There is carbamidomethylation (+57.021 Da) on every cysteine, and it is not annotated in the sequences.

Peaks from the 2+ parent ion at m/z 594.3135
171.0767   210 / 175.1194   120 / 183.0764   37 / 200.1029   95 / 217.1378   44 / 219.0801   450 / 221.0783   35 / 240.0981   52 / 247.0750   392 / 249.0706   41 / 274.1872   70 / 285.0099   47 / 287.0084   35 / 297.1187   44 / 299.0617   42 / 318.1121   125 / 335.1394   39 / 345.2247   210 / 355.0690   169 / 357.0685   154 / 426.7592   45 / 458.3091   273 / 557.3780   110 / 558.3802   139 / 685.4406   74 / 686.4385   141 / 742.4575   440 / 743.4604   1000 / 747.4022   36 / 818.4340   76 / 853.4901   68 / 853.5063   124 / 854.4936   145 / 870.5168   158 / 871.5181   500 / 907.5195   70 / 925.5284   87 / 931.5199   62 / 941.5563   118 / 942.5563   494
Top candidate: DMAQGQVLAVR
Confidence in the match: secure
Modified residues: none | Formula: C49H86N16O16S | Error: -0.3 ppm | Explained intensity: 40% | Bond coverage: 9 of 10 | Species: Trichoplusia ni | Residues the ladder does not order: D1-M2
Peak identities: 219.0801 a2, 742.4575 y7, 247.0750 b2, 458.3091 y4, 345.2247 y3, 870.5168 y8, 318.1121 b3, 175.1194 y1, 941.5563 y9, 557.3780 y5, 685.4406 y6, 274.1872 y2, 853.4901 y8-NH3

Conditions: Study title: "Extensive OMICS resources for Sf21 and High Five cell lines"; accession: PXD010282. Species in the dataset: Spodoptera frugiperda and Trichoplusia ni. Experimental condition: strain: High Five; material: cells; extract: tryptic peptides, high pH reversed-phase prefractionated; method: MaxQuant Andromeda peak list, HCD FTMS. Enzymatic digestion was performed using trypsin. Where isotope peaks gave a fragment's charge, it was converted to its singly charged m/z.